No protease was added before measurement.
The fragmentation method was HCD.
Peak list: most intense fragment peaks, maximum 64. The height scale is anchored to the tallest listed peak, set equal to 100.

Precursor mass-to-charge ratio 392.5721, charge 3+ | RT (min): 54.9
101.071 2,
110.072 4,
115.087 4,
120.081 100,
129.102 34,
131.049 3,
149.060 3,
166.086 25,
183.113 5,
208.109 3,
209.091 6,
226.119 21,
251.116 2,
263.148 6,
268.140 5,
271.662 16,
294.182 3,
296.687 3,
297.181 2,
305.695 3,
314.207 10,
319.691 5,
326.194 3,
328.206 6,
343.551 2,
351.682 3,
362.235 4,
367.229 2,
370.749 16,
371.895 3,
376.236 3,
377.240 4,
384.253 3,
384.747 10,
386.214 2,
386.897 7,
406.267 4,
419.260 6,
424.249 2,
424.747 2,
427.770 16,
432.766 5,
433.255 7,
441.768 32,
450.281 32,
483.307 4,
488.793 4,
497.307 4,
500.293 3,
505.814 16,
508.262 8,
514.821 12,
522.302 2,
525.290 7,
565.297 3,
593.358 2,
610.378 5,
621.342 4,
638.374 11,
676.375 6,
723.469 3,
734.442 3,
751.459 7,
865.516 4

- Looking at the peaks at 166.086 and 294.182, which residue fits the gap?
  gap=128.096; residue=lysine (K); residue mass=128.095

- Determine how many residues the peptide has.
  The peptide has 9 residues.

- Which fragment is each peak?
  120.081 (immonium F), 441.768 (b7++), 166.086 (y1), 505.814 (b8++), 271.662 (b4++), 638.374 (b5-NH3), 384.747 (b6++), 751.459 (b6-NH3), 525.290 (b4-NH3), 433.255 (b7-NH3++), 386.897 (parent-NH3+++), 263.148 (b4-NH3++), 328.206 (b5++), 319.691 (b5-NH3++), 432.766 (b7-H2O++), 268.140 (b2-NH3), 497.307 (b8-NH3++), 376.236 (b6-NH3++), 294.182 (y2), 386.214 (b3), 101.071 (a1)

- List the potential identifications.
  #1 QRTRLLNKF (firm, 99%)

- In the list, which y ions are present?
  y1 and y2.

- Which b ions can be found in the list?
  b3, b4, b5, b6, b7 and b8.